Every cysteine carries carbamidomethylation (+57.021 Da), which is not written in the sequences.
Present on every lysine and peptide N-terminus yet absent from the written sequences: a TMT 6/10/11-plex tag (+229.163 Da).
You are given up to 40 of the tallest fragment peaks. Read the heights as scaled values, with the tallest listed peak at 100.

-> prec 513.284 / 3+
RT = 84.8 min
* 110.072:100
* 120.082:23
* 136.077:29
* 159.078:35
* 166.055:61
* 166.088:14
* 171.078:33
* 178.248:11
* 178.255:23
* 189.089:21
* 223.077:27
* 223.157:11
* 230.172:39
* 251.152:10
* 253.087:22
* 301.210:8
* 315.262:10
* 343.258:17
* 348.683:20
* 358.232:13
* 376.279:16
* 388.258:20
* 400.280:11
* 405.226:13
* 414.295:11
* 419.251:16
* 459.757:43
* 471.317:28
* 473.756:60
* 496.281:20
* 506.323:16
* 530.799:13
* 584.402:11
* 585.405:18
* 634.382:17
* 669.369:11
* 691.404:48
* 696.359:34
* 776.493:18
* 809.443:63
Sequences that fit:
  EHAELHLLLSM(+15.99) | near certain, 99%
Modifications: oxidation on M11
Elemental formula: C65[13C]4H113N16[15N]O20S
Calculated mass: 1536.8173 Da
Share of listed intensity explained: 48%
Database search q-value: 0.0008
Organism: Desulfitobacterium hafniense
Peptide ends: one end was not made by the enzyme
Peak labels:
166.055,y1
253.087,y2
496.281,b2
696.359,b4
348.683,b4^2
809.443,b5
405.226,b5^2
473.756,b6^2
189.089,y2-CH4SO
634.382,b9-H2O^2
223.157,int LH-CO
251.152,int LH
110.072,imm H
230.172,whole tag

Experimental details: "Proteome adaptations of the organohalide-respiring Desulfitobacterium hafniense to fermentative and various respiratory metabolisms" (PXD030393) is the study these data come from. Sample source (organism): Desulfitobacterium hafniense DCB-2. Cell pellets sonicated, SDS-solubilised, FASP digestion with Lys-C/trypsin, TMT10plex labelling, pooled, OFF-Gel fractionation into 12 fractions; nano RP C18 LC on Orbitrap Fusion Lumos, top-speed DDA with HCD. Conditions of this sample: strain: DCB-2; material: cells; extract: OFF-Gel peptide fraction; fraction: 04. Digestion protease: trypsin. Instrument: Orbitrap Fusion Lumos (fragmentation by HCD).